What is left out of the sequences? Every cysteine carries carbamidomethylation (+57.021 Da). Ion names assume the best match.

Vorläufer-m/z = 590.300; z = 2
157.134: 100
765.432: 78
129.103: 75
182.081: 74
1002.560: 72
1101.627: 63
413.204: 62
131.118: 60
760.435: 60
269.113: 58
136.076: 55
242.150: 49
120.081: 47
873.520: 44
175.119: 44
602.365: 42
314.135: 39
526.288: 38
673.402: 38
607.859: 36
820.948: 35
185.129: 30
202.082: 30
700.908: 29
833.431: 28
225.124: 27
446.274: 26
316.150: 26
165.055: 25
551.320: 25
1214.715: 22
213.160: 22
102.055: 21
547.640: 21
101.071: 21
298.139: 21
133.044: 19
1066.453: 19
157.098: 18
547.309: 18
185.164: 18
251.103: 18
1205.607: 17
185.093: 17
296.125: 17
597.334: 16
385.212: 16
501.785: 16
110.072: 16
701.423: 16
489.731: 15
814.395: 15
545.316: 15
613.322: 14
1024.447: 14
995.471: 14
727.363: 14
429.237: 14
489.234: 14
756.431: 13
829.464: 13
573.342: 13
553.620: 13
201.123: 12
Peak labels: 182.081 (y1 +Y) | 269.113 (y2 +S) | 995.471 (y9) | 185.129 (b2 +AI) | 251.103 (y2-H2O) | 157.134 (a2) | 102.055 (E immonium) | 136.076 (Y immonium)
ID: AIPSEVLSNSY
Est. probability: 0.75
Not ruled out: none of these (confidence 0.25)
Observed mass: 1178.585 Da

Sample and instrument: Sample details: material: tempeh; extract: SDS lysate, S-Trap tryptic peptides. Proteins were proteolysed with trypsin. The measurements used Orbitrap Exploris 480 as the mass spectrometer and HCD for fragmentation.